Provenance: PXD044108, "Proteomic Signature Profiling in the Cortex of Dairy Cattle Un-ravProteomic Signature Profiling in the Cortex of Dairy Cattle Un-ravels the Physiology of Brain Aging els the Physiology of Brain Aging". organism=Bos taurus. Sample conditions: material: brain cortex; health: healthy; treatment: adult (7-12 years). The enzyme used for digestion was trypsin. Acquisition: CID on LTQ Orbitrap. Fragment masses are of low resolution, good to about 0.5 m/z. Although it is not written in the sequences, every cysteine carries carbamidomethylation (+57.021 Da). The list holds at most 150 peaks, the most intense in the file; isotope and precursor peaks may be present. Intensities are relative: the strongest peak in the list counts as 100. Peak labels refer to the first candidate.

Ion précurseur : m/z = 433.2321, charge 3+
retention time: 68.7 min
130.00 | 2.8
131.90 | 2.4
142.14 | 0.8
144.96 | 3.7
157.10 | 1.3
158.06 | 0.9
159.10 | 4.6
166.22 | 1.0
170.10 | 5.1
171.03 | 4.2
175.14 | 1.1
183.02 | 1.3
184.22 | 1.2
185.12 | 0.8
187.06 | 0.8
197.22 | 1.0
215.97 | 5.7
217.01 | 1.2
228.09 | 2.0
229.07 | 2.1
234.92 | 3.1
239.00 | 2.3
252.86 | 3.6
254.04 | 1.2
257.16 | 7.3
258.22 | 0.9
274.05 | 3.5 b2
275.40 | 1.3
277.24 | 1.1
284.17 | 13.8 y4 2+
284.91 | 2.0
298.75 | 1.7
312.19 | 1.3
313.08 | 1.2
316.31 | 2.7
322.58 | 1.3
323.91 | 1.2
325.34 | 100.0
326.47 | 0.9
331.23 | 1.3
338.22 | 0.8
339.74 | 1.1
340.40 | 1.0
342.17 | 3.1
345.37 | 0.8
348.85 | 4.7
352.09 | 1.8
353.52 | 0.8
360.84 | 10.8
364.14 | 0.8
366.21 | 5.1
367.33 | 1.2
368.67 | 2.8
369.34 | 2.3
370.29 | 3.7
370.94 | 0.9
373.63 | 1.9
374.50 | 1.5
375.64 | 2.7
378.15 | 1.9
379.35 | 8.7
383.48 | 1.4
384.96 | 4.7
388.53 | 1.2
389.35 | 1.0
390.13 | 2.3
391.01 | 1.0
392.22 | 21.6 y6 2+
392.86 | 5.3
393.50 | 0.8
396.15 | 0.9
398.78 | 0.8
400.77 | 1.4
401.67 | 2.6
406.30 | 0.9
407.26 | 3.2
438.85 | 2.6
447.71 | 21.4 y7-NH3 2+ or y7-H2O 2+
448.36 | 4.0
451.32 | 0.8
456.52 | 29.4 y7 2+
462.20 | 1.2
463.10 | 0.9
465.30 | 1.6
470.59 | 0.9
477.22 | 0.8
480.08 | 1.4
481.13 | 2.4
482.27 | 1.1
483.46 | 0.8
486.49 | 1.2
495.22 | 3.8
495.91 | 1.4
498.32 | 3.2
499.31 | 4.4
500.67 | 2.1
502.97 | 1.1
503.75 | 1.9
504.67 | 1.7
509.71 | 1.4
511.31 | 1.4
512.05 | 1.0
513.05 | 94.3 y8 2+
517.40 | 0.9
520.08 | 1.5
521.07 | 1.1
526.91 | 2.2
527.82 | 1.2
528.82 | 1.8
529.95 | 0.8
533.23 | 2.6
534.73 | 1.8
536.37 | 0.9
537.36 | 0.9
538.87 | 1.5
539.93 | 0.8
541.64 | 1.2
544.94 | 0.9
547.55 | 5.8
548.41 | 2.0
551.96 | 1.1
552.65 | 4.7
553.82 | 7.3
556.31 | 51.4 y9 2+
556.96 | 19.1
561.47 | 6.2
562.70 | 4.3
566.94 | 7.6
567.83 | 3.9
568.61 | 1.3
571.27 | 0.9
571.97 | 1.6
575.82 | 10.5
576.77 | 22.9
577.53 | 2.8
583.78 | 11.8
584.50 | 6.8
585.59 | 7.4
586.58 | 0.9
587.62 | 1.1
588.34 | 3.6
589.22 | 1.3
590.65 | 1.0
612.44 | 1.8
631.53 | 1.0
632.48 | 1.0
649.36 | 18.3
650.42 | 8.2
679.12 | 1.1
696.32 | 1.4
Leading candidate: WSLQSEVHRR (99%)
PTMs: none; Molecular formula: C56H88N20O16; Monoisotopic mass: 1296.6687 Da; Precursor error: +4.4 ppm; Share of listed intensity explained: 32%; Cleavages seen: 5 of 9; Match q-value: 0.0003; From protein: Fascin (FSCN1, Q3MHK9); Order not shown by the fragments: S5-E6, V7-R10